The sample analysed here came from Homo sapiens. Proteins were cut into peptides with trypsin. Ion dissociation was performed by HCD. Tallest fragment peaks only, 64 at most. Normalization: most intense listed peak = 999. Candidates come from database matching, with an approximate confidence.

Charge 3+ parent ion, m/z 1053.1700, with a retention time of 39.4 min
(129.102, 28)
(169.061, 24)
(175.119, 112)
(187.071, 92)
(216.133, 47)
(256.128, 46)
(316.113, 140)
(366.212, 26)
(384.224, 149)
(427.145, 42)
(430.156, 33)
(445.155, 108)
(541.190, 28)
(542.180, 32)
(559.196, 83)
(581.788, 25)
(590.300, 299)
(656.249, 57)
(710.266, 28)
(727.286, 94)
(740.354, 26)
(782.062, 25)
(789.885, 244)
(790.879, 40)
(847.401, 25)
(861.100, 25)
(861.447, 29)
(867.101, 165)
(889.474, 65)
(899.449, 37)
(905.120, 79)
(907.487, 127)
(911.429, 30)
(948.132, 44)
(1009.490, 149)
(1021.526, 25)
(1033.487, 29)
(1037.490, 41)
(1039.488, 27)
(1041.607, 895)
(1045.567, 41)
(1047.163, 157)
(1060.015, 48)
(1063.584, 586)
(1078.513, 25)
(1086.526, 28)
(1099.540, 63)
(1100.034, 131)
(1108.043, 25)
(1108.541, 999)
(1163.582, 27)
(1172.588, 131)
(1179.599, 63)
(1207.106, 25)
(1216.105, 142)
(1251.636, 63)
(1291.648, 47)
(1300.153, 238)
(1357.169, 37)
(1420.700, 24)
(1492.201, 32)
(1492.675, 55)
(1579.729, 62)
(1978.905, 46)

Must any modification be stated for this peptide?
Yes: acetylation on the N-terminus.

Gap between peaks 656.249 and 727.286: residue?
The difference is 71.037, which corresponds to alanine (A), residue mass 71.037.

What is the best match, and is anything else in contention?
(ac)-SGEENPASKPTPVQDVQGDGRWMSLHHR
Assignment confidence: very strong

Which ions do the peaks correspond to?
ion	m/z
b2-H2O	169.061
y1	175.119
b2	187.071
SK internal	216.133
PAS internal	256.128
b3	316.113
PASK internal	384.224
b4-H2O	427.145
GEEN internal	430.156
b4	445.155
b5-H2O	541.190
b5	559.196
y9-NH3 2+	581.788
y9 2+	590.300
b6	656.249
b7-NH3	710.266
b7	727.286
y12 2+	740.354
y13 2+	789.885
y14 2+	847.401
y15 2+	911.429
y25 3+	948.132
y17 2+	1009.490
precursor-H2O 3+	1047.163
y18 2+	1060.015
y19-H2O 2+	1099.540
y19-NH3 2+	1100.034
y19 2+	1108.541
y20-H2O 2+	1163.582
y20 2+	1172.588
y9	1179.599
y21-H2O 2+	1207.106
y21 2+	1216.105
y22 2+	1251.636
y23-NH3 2+	1291.648
y23 2+	1300.153
y24 2+	1357.169
b27 2+	1492.201
b15	1579.729
b19	1978.905